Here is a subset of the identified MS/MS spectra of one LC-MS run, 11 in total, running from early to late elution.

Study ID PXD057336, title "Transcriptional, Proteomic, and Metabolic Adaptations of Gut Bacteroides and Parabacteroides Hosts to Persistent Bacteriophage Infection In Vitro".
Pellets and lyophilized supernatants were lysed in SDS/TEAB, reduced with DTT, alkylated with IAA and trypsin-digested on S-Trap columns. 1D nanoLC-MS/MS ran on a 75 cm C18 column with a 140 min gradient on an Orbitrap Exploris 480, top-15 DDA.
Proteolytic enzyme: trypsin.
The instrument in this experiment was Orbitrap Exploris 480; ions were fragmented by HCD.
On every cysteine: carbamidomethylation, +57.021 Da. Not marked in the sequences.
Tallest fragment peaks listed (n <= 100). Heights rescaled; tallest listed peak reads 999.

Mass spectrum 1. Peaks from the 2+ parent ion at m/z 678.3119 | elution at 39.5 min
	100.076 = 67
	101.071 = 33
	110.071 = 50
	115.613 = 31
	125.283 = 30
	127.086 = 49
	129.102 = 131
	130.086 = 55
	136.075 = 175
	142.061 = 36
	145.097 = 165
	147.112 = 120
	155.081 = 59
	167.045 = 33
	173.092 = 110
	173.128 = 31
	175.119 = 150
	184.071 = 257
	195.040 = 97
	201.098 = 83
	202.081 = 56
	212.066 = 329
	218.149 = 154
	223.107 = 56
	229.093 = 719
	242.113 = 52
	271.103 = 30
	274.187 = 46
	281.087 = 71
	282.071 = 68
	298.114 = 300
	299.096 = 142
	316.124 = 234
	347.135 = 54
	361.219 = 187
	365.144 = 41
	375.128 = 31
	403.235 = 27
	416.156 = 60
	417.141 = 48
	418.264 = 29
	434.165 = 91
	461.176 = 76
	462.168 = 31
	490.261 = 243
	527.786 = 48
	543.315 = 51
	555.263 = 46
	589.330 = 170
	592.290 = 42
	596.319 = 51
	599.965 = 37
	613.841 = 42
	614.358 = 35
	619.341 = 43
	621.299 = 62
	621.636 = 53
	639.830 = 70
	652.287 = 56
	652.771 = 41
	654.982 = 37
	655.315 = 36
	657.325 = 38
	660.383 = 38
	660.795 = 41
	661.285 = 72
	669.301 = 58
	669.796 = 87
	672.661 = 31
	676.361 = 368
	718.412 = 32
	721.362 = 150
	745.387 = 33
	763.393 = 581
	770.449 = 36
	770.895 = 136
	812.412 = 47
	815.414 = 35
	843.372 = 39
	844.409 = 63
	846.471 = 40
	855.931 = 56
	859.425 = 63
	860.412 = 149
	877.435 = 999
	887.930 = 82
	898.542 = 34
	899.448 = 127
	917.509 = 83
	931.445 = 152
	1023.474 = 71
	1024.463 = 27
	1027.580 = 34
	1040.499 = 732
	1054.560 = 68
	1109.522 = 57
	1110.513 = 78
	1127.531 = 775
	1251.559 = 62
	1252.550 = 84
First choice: NNSYNSSVESVR 0.99
Labelled peaks: imm Y = 136.075, y1 = 175.119, int(NS-H2O) = 184.071, a2 = 201.098, int(NS) = 202.081, b2-NH3 = 212.066, b2 = 229.093, y2 = 274.187, b3-H2O = 298.114, b3-NH3 = 299.096, b3 = 316.124, int(NSY-H2O) = 347.135, y3 = 361.219, int(NSY) = 365.144, b4-H2O = 461.176, y4 = 490.261, y10-H2O^2 = 555.263, y5 = 589.330, precursor-H2O^2 = 669.301, precursor-NH3^2 = 669.796, y6 = 676.361, y7-H2O = 745.387, y7 = 763.393, y8-H2O = 859.425, y8-NH3 = 860.412, y8 = 877.435, y9-NH3 = 1023.474, y9 = 1040.499, y10-H2O = 1109.522, y10-NH3 = 1110.513, y10 = 1127.531
Looks chimeric with: ATSSM[Oxidation]VYSHHAQVSNSIAK, charge 3, m/z 678.66; its peaks: y1 = 147.112, b2 = 173.092, y2 = 218.149, y4 = 418.264, y6 = 619.341, y7 = 718.412, y8 = 846.471, y9 = 917.509, y10 = 1054.560

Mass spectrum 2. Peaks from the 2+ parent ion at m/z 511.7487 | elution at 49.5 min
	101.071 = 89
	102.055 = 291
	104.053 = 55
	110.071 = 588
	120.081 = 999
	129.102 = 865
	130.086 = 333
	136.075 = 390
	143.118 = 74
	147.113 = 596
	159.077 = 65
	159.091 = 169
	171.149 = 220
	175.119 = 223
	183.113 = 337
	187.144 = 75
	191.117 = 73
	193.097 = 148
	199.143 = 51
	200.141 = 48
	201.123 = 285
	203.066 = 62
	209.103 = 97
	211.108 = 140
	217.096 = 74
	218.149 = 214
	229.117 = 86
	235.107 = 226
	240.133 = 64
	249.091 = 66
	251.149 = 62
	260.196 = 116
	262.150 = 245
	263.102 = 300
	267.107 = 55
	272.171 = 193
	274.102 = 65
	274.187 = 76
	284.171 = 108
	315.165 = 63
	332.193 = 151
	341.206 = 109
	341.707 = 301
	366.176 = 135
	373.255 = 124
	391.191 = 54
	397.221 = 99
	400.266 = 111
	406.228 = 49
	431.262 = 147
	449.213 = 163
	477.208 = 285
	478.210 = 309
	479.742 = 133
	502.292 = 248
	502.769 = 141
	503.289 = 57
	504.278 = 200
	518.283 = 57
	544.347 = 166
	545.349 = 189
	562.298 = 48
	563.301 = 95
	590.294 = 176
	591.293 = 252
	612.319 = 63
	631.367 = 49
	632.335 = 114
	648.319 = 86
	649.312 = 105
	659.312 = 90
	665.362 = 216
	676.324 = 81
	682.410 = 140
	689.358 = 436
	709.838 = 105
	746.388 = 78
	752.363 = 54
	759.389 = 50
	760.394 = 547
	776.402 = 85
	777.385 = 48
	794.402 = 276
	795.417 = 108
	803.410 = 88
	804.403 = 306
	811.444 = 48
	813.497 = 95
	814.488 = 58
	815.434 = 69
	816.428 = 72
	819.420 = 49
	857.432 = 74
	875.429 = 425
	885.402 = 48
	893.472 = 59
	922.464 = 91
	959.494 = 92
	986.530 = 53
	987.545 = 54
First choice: FDAGQLESR 0.99
Labelled peaks: imm Q = 101.071, imm E = 102.055, imm F = 120.081, y1 = 175.119, a2 = 235.107, y2 = 262.150, b2 = 263.102, y3 = 391.191, y4 = 504.278, y5 = 632.335, y6 = 689.358, y7 = 760.394, y8 = 875.429
Looks chimeric with: EVEYEVVR, charge 2, m/z 511.76; its peaks: b2 = 229.117, y2 = 274.187, y3 = 373.255, y5 = 665.362, y6 = 794.402, y7 = 893.472

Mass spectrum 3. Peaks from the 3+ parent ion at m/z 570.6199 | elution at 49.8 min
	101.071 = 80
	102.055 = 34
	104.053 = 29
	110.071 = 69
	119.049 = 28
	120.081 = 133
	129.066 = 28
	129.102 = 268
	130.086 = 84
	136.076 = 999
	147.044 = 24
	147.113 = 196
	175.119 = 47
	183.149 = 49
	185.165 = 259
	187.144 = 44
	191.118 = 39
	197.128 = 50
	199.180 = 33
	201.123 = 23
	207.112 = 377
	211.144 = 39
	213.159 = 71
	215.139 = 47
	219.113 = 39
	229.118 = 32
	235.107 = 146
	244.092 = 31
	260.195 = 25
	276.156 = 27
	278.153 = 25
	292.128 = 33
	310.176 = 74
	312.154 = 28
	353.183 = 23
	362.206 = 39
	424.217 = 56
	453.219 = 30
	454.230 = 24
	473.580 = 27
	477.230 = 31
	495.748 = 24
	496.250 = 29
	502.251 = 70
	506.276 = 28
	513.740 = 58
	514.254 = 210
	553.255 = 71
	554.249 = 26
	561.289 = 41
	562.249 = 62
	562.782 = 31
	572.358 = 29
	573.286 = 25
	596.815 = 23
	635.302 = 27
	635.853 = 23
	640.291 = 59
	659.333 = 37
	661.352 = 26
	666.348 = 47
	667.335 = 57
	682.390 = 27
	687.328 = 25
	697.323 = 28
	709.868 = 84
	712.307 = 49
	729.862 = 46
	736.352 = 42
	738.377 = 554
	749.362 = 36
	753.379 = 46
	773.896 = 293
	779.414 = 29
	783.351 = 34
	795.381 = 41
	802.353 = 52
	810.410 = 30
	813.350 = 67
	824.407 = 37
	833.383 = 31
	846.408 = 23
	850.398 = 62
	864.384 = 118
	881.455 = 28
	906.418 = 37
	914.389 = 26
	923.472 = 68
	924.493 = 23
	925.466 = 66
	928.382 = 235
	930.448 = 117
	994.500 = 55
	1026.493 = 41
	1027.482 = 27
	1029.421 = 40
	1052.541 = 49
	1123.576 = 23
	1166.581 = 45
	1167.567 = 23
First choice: YAGPEREQLIENYK 0.99
Labelled peaks: imm Q = 101.071, imm E = 102.055, int(AG) = 129.066, y1-H2O = 129.102, y1-NH3 = 130.086, imm Y = 136.076, y1 = 147.113, a2 = 207.112, b2 = 235.107, int(EN) = 244.092, b3 = 292.128, y2 = 310.176, y3 = 424.217, y11^3 = 473.580, y4 = 553.255, y9^2 = 596.815, b11-NH3^2 = 635.302, y5 = 666.348, y11^2 = 709.868, y12-NH3^2 = 729.862, y12^2 = 738.377, y13^2 = 773.896, b8-NH3 = 914.389, b9-H2O = 1026.493, b9-NH3 = 1027.482

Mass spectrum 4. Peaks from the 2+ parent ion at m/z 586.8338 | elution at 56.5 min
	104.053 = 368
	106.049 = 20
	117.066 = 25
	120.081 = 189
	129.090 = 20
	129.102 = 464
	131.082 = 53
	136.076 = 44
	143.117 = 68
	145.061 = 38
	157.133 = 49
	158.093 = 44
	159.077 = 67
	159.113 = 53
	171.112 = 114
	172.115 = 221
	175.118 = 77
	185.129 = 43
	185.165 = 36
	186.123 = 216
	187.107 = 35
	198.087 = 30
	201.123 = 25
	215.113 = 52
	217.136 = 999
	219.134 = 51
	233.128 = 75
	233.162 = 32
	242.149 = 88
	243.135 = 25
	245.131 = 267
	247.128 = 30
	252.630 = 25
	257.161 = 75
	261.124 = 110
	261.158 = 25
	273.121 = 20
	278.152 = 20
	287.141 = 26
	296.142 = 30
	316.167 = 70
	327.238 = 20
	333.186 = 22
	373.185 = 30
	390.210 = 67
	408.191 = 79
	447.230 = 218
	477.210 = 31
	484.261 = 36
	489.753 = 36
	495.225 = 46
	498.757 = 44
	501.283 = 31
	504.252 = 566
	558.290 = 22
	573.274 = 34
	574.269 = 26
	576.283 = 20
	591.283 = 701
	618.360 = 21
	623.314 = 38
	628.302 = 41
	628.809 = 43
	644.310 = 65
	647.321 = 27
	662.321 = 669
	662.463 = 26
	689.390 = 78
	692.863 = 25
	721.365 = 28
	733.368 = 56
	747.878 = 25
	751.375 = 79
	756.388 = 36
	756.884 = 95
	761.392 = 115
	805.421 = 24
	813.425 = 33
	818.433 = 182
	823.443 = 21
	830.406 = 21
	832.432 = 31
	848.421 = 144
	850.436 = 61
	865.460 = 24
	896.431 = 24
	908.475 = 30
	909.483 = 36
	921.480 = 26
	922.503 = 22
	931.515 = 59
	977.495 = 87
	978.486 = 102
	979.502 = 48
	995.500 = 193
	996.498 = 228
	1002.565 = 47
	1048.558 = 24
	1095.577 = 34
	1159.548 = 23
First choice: VAAIEASSVGIR 0.90
Labelled peaks: a2 = 143.117, y1-NH3 = 158.093, b2 = 171.112, y1 = 175.118, b3 = 242.149, y6 = 618.360, y7 = 689.390, y8 = 818.433, y9 = 931.515
Looks chimeric with: MLAGKPYFSVASGGGTGR, charge 3, m/z 585.97; its peaks: b2 = 245.131, b3 = 316.167, y3 = 333.186, y4 = 390.210, y5 = 447.230, b5 = 501.283, y6 = 504.252, y7 = 591.283, y8 = 662.321, y10 = 848.421, b9 = 995.500

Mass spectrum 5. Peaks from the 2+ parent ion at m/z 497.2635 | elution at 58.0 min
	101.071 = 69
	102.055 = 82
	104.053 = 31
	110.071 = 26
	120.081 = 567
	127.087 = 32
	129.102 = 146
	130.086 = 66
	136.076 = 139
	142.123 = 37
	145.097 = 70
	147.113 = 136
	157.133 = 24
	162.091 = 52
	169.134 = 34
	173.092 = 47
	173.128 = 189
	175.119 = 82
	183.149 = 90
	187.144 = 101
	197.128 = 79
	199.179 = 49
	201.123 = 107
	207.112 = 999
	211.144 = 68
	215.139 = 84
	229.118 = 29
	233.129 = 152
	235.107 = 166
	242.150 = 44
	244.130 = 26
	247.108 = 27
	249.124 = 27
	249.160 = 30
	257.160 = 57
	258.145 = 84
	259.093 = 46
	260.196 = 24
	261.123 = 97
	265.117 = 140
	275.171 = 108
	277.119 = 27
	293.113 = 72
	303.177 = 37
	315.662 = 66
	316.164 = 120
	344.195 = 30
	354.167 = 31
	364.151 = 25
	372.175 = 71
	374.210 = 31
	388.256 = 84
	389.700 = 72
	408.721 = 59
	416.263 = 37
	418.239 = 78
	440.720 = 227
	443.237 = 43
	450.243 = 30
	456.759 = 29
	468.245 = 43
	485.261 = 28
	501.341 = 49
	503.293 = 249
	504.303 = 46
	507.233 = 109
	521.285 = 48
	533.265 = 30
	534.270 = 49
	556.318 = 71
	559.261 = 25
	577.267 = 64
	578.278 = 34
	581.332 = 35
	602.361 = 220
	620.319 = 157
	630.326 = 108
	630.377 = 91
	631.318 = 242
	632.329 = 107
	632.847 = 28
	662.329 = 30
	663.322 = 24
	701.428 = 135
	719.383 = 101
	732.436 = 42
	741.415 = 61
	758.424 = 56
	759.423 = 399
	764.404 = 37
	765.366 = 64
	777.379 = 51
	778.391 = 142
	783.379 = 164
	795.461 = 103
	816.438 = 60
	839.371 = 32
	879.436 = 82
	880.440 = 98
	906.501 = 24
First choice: SFEEIIQK 0.99
Labelled peaks: imm Q = 101.071, imm E = 102.055, imm F = 120.081, y1-H2O = 129.102, y1-NH3 = 130.086, y1 = 147.113, a2 = 207.112, b2 = 235.107, y2-H2O = 257.160, y2-NH3 = 258.145, y2 = 275.171, int(EEI-H2O) = 354.167, b3 = 364.151, int(EEI) = 372.175, y3 = 388.256, int(EEII) = 485.261, y4 = 501.341, y5 = 630.377, y6-H2O = 741.415, y6 = 759.423, y7 = 906.501

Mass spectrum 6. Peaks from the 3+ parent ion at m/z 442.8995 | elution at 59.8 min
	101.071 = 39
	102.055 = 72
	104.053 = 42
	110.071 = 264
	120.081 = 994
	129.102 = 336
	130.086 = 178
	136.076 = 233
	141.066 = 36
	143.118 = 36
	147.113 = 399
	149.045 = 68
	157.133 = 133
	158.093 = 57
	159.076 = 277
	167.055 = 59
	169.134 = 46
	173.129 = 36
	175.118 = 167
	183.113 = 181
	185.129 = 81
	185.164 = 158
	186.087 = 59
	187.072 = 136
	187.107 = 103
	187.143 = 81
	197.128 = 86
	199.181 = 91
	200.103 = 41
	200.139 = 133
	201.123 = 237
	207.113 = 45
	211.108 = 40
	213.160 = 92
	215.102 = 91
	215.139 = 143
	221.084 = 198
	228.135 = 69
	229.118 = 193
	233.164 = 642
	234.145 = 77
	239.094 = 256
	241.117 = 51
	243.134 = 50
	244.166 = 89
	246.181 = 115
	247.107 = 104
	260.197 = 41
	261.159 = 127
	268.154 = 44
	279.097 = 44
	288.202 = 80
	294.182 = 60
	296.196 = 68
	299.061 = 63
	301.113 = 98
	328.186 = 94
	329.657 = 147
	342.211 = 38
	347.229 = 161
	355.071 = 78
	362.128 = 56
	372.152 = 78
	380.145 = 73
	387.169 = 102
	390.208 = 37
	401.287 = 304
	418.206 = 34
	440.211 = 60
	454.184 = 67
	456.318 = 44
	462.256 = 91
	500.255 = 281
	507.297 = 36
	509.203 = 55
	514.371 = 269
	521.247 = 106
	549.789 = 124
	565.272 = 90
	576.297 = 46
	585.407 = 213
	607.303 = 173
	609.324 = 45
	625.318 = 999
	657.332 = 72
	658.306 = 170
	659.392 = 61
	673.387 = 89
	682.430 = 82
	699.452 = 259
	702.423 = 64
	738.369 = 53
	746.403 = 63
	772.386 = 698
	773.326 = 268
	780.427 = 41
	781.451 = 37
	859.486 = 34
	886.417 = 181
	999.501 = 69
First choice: LDVLIDHMQSR 0.99
Labelled peaks: imm Q = 101.071, imm M = 104.053, imm H = 110.071, y1-NH3 = 158.093, y1 = 175.118, a2 = 201.123, b2-H2O = 211.108, b2 = 229.118, b3 = 328.186, y5^2 = 329.657, y6^2 = 387.169, y3 = 390.208, y8^2 = 500.255, y4 = 521.247, y9^2 = 549.789, y10^2 = 607.303, y5 = 658.306, y6 = 773.326, y7 = 886.417, y8 = 999.501
Looks chimeric with: DANAIIIR, charge 2, m/z 443.26; its peaks: b2 = 187.072, y2 = 288.202, b3 = 301.113, b4 = 372.152, y3 = 401.287, y4 = 514.371, y5 = 585.407, y6 = 699.452

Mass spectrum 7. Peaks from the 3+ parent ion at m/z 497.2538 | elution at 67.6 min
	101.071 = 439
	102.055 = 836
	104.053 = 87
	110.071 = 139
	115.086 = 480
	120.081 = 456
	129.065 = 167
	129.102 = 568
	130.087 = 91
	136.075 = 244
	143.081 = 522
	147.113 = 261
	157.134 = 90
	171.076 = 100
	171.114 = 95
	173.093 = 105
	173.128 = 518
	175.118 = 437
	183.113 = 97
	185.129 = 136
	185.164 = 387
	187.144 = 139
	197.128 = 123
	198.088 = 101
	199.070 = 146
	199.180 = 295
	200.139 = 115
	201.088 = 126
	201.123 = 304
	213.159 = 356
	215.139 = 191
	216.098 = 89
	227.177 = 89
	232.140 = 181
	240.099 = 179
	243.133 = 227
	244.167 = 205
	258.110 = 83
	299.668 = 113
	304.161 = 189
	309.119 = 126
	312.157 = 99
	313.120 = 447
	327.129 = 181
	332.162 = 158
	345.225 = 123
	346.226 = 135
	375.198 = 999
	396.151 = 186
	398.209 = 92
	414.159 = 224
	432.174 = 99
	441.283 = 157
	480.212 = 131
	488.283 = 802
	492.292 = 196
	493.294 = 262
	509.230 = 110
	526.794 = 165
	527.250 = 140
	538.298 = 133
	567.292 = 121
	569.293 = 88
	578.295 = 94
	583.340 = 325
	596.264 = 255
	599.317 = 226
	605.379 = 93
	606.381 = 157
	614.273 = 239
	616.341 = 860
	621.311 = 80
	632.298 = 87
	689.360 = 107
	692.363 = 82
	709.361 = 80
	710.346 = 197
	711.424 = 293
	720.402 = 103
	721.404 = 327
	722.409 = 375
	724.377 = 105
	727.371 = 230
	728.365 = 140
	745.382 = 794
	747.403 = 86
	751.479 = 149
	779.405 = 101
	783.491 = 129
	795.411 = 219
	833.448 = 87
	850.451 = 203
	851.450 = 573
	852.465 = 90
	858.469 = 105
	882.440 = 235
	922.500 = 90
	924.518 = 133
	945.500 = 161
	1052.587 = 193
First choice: ESQSISIEQLAER 0.99
Labelled peaks: imm Q = 101.071, a1 = 102.055, y1 = 175.118, b2-H2O = 199.070, y5-H2O^2 = 299.668, y2 = 304.161, b3-H2O = 327.129, y3 = 375.198, b4-H2O = 414.159, b4 = 432.174, y4 = 488.283, b5-H2O = 527.250, y5-NH3 = 599.317, b6-H2O = 614.273, y5 = 616.341, y6-NH3 = 728.365, precursor^2 = 745.382, y7 = 858.469, y8 = 945.500
Looks chimeric with: AAEDLFIGR, charge 2, m/z 496.26; its peaks: b2 = 143.081, y2 = 232.140, y3 = 345.225, y4 = 492.292, y5 = 605.379, y6 = 720.402

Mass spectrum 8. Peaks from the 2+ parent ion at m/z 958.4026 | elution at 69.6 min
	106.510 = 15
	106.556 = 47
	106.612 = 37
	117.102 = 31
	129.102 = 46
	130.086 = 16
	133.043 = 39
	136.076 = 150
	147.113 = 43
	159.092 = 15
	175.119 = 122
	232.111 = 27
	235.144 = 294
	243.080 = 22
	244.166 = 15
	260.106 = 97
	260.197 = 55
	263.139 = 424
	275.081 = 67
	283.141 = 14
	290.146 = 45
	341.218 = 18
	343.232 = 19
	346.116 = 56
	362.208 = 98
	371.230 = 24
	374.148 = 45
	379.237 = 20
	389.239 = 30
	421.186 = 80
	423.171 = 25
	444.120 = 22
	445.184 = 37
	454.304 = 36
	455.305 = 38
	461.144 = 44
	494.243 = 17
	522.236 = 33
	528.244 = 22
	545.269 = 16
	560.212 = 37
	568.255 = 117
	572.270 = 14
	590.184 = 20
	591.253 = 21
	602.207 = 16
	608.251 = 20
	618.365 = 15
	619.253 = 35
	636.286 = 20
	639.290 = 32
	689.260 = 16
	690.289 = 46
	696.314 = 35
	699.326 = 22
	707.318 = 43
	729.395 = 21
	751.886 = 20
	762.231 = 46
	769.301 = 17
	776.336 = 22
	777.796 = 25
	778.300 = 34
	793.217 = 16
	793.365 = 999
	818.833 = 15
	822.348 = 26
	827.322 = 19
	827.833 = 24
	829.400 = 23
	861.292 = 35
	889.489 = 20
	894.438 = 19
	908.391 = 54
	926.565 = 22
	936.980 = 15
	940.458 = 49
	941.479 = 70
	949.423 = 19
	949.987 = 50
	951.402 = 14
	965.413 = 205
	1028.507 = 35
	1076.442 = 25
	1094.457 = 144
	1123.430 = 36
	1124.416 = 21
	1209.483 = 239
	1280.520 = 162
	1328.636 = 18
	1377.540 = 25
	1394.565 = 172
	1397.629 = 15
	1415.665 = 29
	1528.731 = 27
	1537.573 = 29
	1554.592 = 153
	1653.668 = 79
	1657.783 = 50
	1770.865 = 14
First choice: YVVCNADEGDPGAFMDR 0.99
Labelled peaks: imm C(cam) = 133.043, imm Y = 136.076, y1 = 175.119, int(VC-CO) = 232.111, a2 = 235.144, int(VC) = 260.106, b2 = 263.139, int(CN) = 275.081, y2 = 290.146, int(CNA) = 346.116, b3 = 362.208, int(VCN) = 374.148, y3 = 421.186, int(VCNA) = 445.184, int(CNAD) = 461.144, a4 = 494.243, b4 = 522.236, y4 = 568.255, b5-NH3 = 619.253, b5 = 636.286, y5 = 639.290, b6-NH3 = 690.289, y6 = 696.314, b6 = 707.318, y7-NH3 = 776.336, y14^2 = 777.796, y14^2 13C = 778.300, y7 = 793.365, b7 = 822.348, y8 = 908.391, y9 = 965.413, y10-H2O = 1076.442, y10 = 1094.457, b10 = 1123.430, y11 = 1209.483, y12 = 1280.520, y13-NH3 = 1377.540, y13 = 1394.565, y14-NH3 = 1537.573, y14 = 1554.592, y15 = 1653.668

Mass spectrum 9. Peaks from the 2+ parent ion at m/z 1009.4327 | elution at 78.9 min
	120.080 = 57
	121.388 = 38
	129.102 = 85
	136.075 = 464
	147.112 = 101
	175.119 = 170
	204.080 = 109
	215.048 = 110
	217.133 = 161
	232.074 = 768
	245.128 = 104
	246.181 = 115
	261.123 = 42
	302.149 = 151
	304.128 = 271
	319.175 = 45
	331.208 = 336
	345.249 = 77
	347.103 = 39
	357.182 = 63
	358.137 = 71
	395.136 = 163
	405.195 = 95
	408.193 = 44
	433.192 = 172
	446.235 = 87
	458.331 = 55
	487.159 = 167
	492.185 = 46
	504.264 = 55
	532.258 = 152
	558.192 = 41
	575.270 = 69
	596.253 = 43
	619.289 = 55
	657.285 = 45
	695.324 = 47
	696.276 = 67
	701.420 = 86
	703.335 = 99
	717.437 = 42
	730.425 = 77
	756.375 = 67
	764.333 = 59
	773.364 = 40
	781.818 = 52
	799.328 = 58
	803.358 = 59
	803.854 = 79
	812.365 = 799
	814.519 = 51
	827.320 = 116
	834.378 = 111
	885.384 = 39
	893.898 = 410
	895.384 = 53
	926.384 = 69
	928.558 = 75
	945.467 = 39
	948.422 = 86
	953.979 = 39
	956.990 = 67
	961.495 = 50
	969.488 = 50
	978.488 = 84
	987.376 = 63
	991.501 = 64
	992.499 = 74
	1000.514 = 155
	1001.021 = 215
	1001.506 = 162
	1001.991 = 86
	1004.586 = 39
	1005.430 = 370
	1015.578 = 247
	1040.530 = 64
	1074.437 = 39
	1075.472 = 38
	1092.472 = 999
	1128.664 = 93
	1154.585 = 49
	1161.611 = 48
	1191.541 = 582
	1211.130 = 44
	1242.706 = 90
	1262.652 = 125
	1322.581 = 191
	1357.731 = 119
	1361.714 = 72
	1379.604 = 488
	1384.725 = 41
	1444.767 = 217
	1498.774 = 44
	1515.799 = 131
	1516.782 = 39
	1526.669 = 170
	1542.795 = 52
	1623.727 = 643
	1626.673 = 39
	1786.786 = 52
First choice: ACYPFGMVSGNMQEDGVR 0.99
Labelled peaks: imm F = 120.080, imm Y = 136.075, y1 = 175.119, a2 = 204.080, int(PF-CO) = 217.133, b2 = 232.074, int(PF) = 245.128, int(YP) = 261.123, int(PFG) = 302.149, y3 = 331.208, b3 = 395.136, int(YPF) = 408.193, int(PFGM) = 433.192, y4 = 446.235, b4 = 492.185, int(PFGMV) = 532.258, int(PFGMVS) = 619.289, b6 = 696.276, y6 = 703.335, a7 = 799.328, y15-H2O^2 = 803.358, y15-NH3^2 = 803.854, y15^2 = 812.365, b7 = 827.320, y7 = 834.378, y16-NH3^2 = 885.384, y16^2 = 893.898, b8 = 926.384, y8 = 948.422, y10 = 1092.472, y11 = 1191.541, y12 = 1322.581, y13 = 1379.604, y14 = 1526.669, y15 = 1623.727, y16 = 1786.786

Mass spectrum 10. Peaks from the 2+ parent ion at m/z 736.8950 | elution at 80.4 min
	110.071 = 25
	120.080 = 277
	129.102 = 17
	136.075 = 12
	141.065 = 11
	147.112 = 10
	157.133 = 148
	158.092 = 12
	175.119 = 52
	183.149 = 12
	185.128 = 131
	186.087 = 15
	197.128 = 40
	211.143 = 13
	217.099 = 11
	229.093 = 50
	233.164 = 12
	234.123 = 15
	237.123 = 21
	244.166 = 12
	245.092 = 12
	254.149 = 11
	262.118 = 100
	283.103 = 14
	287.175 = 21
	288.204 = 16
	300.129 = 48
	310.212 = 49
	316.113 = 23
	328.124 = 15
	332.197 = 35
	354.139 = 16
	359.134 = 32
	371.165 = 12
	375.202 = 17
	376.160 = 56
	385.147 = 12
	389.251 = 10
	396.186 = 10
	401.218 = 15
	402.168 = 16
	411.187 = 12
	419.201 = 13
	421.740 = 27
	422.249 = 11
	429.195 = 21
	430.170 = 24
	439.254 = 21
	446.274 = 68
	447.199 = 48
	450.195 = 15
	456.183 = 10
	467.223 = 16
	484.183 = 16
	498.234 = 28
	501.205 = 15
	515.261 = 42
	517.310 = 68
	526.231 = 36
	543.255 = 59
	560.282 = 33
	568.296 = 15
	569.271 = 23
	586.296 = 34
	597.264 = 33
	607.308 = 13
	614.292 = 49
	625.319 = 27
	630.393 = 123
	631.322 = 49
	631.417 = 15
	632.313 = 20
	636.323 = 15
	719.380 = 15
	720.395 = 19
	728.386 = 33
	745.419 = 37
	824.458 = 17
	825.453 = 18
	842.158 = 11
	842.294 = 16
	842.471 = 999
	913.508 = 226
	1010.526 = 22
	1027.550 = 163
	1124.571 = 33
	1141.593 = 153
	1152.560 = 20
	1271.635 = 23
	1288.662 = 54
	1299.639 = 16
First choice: ALFNNAPDLAGTIR 0.99
Labelled peaks: imm F = 120.080, a2 = 157.133, y1-NH3 = 158.092, y1 = 175.119, b2 = 185.128, int(NA) = 186.087, int(NN) = 229.093, int(FN-CO) = 234.123, int(FN) = 262.118, y2 = 288.204, int(NNA) = 300.129, b3 = 332.197, int(LFN) = 375.202, int(FNN) = 376.160, y3 = 389.251, y8^2 = 421.740, y4 = 446.274, int(FNNA) = 447.199, y5 = 517.310, b5-NH3 = 543.255, b5 = 560.282, b6-NH3 = 614.292, y6 = 630.393, b6 = 631.322, y12-NH3^2 = 636.323, y7 = 745.419, y8-H2O = 824.458, y8-NH3 = 825.453, y8 = 842.471, y9 = 913.508, y10-NH3 = 1010.526, y10 = 1027.550, y11-NH3 = 1124.571, y11 = 1141.593, y12-NH3 = 1271.635, y12 = 1288.662

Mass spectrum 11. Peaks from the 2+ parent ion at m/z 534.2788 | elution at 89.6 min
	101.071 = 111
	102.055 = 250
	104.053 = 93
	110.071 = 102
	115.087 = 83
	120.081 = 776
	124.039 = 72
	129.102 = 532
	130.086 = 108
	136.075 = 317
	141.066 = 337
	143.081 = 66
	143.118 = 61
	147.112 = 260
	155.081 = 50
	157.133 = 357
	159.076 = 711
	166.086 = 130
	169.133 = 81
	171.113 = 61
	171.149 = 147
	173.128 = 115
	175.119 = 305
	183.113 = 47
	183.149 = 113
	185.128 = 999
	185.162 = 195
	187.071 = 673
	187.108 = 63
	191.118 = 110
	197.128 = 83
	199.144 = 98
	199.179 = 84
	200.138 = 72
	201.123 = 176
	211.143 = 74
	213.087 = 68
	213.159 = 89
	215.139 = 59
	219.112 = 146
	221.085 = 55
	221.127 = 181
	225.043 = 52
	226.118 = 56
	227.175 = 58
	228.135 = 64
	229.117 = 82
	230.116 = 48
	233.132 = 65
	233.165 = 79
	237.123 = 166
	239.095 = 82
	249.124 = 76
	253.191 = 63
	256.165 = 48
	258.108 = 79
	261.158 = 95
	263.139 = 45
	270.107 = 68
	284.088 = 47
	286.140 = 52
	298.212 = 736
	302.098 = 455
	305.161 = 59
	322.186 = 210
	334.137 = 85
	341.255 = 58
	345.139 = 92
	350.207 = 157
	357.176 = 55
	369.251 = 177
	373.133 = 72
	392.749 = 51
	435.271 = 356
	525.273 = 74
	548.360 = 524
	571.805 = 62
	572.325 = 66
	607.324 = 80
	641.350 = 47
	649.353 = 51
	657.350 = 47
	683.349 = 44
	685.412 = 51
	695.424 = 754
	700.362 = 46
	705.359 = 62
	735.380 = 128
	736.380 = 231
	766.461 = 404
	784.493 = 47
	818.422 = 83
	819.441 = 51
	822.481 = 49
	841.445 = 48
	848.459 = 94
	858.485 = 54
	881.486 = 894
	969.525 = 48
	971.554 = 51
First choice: GEDAFLLFR 0.99
Labelled peaks: imm E = 102.055, imm F = 120.081, a2 = 159.076, y1 = 175.119, b2 = 187.071, b3-H2O = 284.088, b3 = 302.098, y2-NH3 = 305.161, y2 = 322.186, int(DAF) = 334.137, a4 = 345.139, b4 = 373.133, y3 = 435.271, precursor-H2O^2 = 525.273, y4 = 548.360, y5 = 695.424, y6 = 766.461, y7 = 881.486